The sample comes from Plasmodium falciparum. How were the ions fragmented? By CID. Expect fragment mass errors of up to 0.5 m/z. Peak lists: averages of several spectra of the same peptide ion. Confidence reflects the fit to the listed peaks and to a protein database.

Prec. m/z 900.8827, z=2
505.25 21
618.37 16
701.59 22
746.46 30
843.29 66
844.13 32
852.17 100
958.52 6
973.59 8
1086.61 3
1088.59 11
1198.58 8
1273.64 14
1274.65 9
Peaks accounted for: y4+ 505.25; y5+ +I 618.37; y6+ +Q 746.46; y8+ +NI 973.59; y9+ +D 1088.59; y11+ +GQ 1273.64; y12++ +Q 701.59; b11-H3PO4+ or y10-H2O+ 1198.58; parent-H3PO4++ 852.17; y11+ isotope 1274.65
Best candidate: S[+79.9663]TMQGQDNIQINSER (0.75); or ST[+79.9663]MQGQDNIQINSER (0.25)
The peaks do not settle the modification site.